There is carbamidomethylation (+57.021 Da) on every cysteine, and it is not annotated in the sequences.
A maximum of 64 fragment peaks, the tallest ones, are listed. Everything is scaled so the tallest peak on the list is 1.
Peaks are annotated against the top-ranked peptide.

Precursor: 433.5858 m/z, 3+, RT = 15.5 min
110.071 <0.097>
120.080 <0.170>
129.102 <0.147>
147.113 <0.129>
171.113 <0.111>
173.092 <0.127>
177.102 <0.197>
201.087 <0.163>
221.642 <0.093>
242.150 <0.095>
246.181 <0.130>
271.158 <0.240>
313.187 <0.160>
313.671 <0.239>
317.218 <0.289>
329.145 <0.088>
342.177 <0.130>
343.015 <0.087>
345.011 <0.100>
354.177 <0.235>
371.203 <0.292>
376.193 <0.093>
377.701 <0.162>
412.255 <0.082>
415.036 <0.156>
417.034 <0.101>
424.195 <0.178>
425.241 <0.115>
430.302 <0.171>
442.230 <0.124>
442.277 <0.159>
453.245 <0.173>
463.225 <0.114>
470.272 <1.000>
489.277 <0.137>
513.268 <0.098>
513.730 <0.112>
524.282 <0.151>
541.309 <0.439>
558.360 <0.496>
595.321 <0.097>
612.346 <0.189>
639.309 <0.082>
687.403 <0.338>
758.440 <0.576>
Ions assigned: [(470.272, "b5"), (758.440, "y8"), (558.360, "y6"), (541.309, "b6"), (687.403, "y7"), (371.203, "b4"), (317.218, "y3"), (271.158, "b6++"), (354.177, "b4-NH3"), (177.102, "b4-H2O++"), (612.346, "b7"), (453.245, "b5-NH3"), (430.302, "y4"), (120.080, "b3-H2O++"), (201.087, "internal AE"), (313.187, "internal GAIA"), (442.277, "a5"), (524.282, "b6-NH3"), (129.102, "y1-H2O"), (246.181, "y2"), (342.177, "internal AGNV"), (147.113, "y1"), (173.092, "internal AE-CO"), (171.113, "internal VA"), (595.321, "b7-NH3"), (242.150, "internal VAA"), (329.145, "internal AAEG")]
Match: KAGNVAAEGAIAVK 0.99
Modifications: none; Precursor mass error: +0.1 ppm; Share of listed intensity explained: 75%; Neutral mass: 1297.736 Da; Order not shown by the fragments: K1-N4, G9-A10

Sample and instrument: Sample details: material: biological traces on historical clothing; extract: SDS-PAGE single band, trypsin digest. The digest was prepared with trypsin. What were the spectra measured on? Orbitrap Astral.